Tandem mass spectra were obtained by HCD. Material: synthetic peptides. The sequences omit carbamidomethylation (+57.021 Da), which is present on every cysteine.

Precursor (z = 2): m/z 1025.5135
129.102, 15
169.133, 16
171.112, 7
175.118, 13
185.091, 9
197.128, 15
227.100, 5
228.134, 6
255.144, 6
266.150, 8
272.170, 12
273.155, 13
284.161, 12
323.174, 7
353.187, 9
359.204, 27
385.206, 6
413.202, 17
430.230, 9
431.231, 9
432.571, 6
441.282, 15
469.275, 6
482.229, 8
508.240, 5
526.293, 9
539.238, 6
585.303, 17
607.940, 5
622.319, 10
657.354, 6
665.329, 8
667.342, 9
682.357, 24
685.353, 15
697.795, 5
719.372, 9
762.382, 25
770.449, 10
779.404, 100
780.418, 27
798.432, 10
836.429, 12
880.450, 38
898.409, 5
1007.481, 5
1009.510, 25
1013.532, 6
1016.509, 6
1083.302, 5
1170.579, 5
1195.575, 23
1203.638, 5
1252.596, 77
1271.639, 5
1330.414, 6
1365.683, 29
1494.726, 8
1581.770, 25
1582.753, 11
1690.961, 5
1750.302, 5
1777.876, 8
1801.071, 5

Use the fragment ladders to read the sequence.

The 2+ precursor ion, m/z 1025.5135, has neutral mass 2049.012 Da.

Take water plus a proton (19.018) as the start and read the y series from the C-terminus:
y1 175.118: +156.100 = R
y2 272.170: +97.052 = P
y3 359.204: +87.034 = S
y5 585.303: +226.099 = a gap that may be E + P (this step gives no order)
y6 682.357: +97.054 = P
y7 779.404: +97.047 = P
y8 880.450: +101.046 = T
y9 1009.510: +129.060 = E
y10 1195.575: +186.065 = W
y11 1252.596: +57.021 = G
y12 1365.683: +113.087 = L/I
y13 1494.726: +129.043 = E
y14 1581.770: +87.044 = S
y16 1777.876: +196.106 = a gap that may be P + V (this step gives no order)
Taking the last y ion from MH+ leaves 272.14 = an open gap

b ions read from the N-terminal end; the starting point is a proton (1.007):
b? 273.155: +272.148 = an open gap
b? 469.275: +196.120 = a gap that may be P + V (this step gives no order)
b? 685.353: +216.078 = a gap that may be D + T, or E + S (this step gives no order)
b? 798.432: +113.079 = L/I
b? 1170.579: +372.147 = possibly W + W
b? 1271.639: +101.060 = T

Combined: [gap 272.148][gap 196.120]SELGWETPP[gap 226.099]SPR. These steps give only the mass of each gap. L = Leu or Ile.

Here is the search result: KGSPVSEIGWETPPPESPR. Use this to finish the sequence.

Gap 272.148 -> KGS (272.148)
Gap 196.120 -> PV (196.121)
Gap 226.099 -> PE (226.095)
Total: 2049.017 Da calculated, 2049.012 Da from the precursor.

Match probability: 99%
Fragment matches: PV-CO internal = 169.13 | IG internal = 171.11 | y1 = 175.12 | SP internal = 185.09 | PV internal = 197.13 | b3-H2O = 255.14 | SPV-H2O internal = 266.15 | y2 = 272.17 | b3 = 273.16 | SPV internal = 284.16 | b4-NH3 = 353.19 | y3 = 359.20 | PVSE internal = 413.20 | a5 = 441.28 | b5 = 469.28 | PPPES internal = 508.24 | y5 = 585.30 | a7 = 657.35 | y6-NH3 = 665.33 | b7-H2O = 667.34 | y6 = 682.36 | b7 = 685.35 | y7-NH3 = 762.38 | y7 = 779.40 | b8-H2O = 780.42 | b8 = 798.43 | y8 = 880.45 | y9 = 1009.51 | precursor-H2O++ = 1016.51 | b11 = 1170.58 | y10 = 1195.58 | y11 = 1252.60 | b12 = 1271.64 | y12 = 1365.68 | y13 = 1494.73 | y14 = 1581.77 | y16 = 1777.88